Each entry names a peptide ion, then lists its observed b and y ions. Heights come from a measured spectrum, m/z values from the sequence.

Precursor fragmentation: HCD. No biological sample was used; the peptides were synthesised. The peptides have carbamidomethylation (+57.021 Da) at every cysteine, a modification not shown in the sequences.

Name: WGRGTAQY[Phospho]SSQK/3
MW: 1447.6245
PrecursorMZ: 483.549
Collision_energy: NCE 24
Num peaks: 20
147.113 90 y1
275.171 20 y2
315.161 60 b6²⁺
346.636 10 y5²⁺
362.203 70 y3
379.191 90 b7²⁺
410.665 170 y6²⁺
446.184 90 y7²⁺
449.235 280 y4
500.705 70 b8²⁺
544.221 10 b9²⁺
558.278 70 b5
603.269 50 y10²⁺
629.315 230 b6
631.780 999 y11²⁺
651.767 10 b11²⁺
692.265 549 y5
757.374 50 b7
820.324 120 y6
891.361 40 y7

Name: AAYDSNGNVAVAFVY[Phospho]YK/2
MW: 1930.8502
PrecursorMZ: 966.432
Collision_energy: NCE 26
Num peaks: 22
143.081 50 b2
147.113 60 y1
306.145 40 b3
310.176 240 y2
421.172 60 b4
553.206 749 y3
622.247 50 b6
652.274 450 y4
793.311 60 b8
799.343 559 y5
870.380 999 y6
892.380 190 b9
895.395 70 y15²⁺
963.417 190 b10
969.448 400 y7
1040.485 959 y8
1062.485 170 b11
1139.554 280 y9
1253.597 180 y10
1310.618 340 y11
1424.661 170 y12
1626.720 60 y14

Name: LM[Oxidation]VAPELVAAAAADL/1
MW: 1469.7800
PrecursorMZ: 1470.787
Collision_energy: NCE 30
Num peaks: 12
261.127 509 b2
360.195 779 b3
431.232 999 b4
528.285 120 b5
657.328 460 b6
770.412 769 b7
869.480 619 b8
940.517 490 b9
1011.554 519 b10
1040.562 300 y11
1082.591 270 b11
1153.629 180 b12

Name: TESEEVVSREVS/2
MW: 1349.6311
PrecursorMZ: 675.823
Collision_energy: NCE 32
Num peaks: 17
106.050 40 y1
205.118 50 y2
231.098 769 b2
318.130 180 b3
447.172 60 b4
490.262 120 y4
509.246 30 b9²⁺
573.767 50 b10²⁺
576.215 110 b5
577.294 559 y5
676.362 999 y6
775.431 599 y7
904.473 599 y8
1017.485 40 b9
1033.516 220 y9
1120.548 939 y10
1146.527 150 b10

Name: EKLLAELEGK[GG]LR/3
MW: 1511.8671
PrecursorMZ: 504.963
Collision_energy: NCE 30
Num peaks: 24
175.119 80 y1
258.145 40 b2
265.674 60 y3²⁺
288.203 130 y2
294.185 70 y4²⁺
342.700 20 b6²⁺
358.706 30 y5²⁺
371.229 70 b3
415.248 100 y6²⁺
479.769 20 y7²⁺
484.313 40 b4
515.288 30 y8²⁺
530.341 130 y3
555.350 60 b5
571.830 20 y9²⁺
587.362 999 y4
628.372 20 y10²⁺
684.393 240 b6
692.420 10 y11²⁺
716.405 659 y5
797.477 70 b7
829.489 140 y6
958.532 30 y7
1029.569 30 y8

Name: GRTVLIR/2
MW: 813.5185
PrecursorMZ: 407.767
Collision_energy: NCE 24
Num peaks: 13
175.119 999 y1
214.130 160 b2
264.169 40 b5²⁺
288.203 130 y2
315.178 30 b3
320.711 20 b6²⁺
379.256 30 y6²⁺
401.287 250 y3
414.246 100 b4
500.355 210 y4
527.330 569 b5
601.403 639 y5
640.414 759 b6

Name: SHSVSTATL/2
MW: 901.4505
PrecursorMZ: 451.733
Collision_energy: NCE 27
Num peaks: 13
132.102 919 y1
225.098 549 b2
233.150 999 y2
300.143 10 b6²⁺
304.187 10 y3
312.130 190 b3
335.661 50 b7²⁺
386.185 170 b8²⁺
411.199 250 b4
498.231 170 b5
599.278 280 b6
670.315 769 b7
771.363 410 b8

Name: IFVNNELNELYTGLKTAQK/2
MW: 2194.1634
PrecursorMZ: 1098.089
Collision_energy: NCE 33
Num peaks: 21
147.113 140 y1
261.160 999 b2
275.171 130 y2
346.208 270 y3
360.228 160 b3
447.256 519 y4
474.271 60 b4
575.351 360 y5
688.435 70 y6
717.357 230 b6
745.457 370 y7
846.504 519 y8
918.479 70 y16²⁺
968.013 60 y17²⁺
1009.568 629 y9
1073.526 120 b9
1122.652 380 y10
1251.694 200 y11
1365.737 450 y12
1478.821 260 y13
1607.864 60 y14

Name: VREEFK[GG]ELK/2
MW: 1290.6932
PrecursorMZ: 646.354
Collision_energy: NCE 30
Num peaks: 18
147.113 559 y1
256.177 70 b2
260.197 609 y2
385.219 30 b3
389.239 110 y3
452.238 70 b6²⁺
514.262 210 b4
516.759 250 b7²⁺
573.301 170 b8²⁺
596.820 50 y8²⁺
631.377 70 y4
661.330 300 b5
778.446 90 y5
903.468 260 b6
907.488 50 y6
1032.511 999 b7
1036.531 140 y7
1145.595 549 b8

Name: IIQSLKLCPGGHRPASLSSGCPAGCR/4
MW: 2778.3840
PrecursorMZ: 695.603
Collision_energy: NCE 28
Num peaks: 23
227.175 133 b2
280.634 366 y5²⁺
360.649 67 y6²⁺
392.171 100 y3
463.208 100 y4
560.261 999 y5
687.374 100 b20³⁺
720.292 67 y6
740.717 33 b21³⁺
742.354 33 y21³⁺
777.313 100 y7
809.060 133 y23³⁺
851.746 266 y24³⁺
864.345 67 y8
889.441 100 y25³⁺
912.423 166 y18²⁺
915.014 67 b17²⁺
951.377 67 y9
958.530 100 b18²⁺
992.438 33 y19²⁺
1002.046 67 b19²⁺
1030.557 133 b20²⁺
1110.572 100 b21²⁺

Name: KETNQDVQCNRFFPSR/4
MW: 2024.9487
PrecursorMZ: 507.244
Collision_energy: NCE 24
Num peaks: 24
175.119 30 y1
180.106 20 y3²⁺
237.121 10 b4²⁺
258.145 20 b2
301.151 40 b5²⁺
358.664 140 b6²⁺
359.204 150 y3
361.843 20 y8³⁺
404.529 20 y9³⁺
408.198 40 b7²⁺
437.552 30 y10³⁺
462.246 50 y7²⁺
473.235 60 b4
506.272 20 y4
518.581 20 y12³⁺
542.261 370 y8²⁺
601.294 30 b5
606.291 999 y9²⁺
655.825 320 y10²⁺
687.315 10 b11²⁺
713.338 220 y11²⁺
716.321 290 b6
760.849 30 b12²⁺
815.389 30 b7

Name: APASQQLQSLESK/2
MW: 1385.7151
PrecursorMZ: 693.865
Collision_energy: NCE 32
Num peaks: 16
147.113 150 y1
169.097 699 b2
234.145 589 y2
240.134 320 b3
327.166 150 b4
363.187 210 y3
563.304 420 y5
583.283 120 b6
658.346 999 y12²⁺
691.362 290 y6
696.367 150 b7
804.446 410 y7
932.505 330 y8
1060.563 280 y9
1147.595 569 y10
1218.632 450 y11

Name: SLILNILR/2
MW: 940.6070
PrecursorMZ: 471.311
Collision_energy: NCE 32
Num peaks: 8
175.119 150 y1
201.123 529 b2
288.203 50 y2
314.207 120 b3
401.287 70 y3
515.330 519 y4
628.414 999 y5
741.498 869 y6